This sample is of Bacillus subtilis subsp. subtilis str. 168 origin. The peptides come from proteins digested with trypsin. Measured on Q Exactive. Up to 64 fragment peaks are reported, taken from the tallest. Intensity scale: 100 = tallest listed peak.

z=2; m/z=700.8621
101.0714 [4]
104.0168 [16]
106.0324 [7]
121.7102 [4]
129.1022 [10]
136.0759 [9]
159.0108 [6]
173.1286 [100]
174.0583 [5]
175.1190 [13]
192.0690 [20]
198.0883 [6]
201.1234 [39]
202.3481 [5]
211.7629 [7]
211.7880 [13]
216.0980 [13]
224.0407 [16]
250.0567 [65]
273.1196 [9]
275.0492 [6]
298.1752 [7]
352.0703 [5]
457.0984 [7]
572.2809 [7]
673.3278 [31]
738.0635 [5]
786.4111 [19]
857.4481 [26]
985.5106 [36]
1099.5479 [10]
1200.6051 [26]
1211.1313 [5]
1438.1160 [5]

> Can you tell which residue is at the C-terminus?
Arginine, written R.

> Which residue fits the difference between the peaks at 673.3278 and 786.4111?
Delta = 113.0833; match: leucine or isoleucine (L/I) (residue mass 113.0841).

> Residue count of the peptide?
The peptide is 13 residues long.

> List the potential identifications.
TVTNGAALTAYYR
Match probability: 0.99
Close rivals: none

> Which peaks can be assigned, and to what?
136.0759 → imm(Y)
173.1286 → a2
175.1190 → y1
198.0883 → internal TN-H2O
201.1234 → b2
216.0980 → internal TN
273.1196 → internal TNG
572.2809 → y4
673.3278 → y5
786.4111 → y6
857.4481 → y7
985.5106 → y9
1099.5479 → y10
1200.6051 → y11

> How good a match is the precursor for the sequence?
Theoretical m/z = 700.8621, thus error = 0.0 ppm.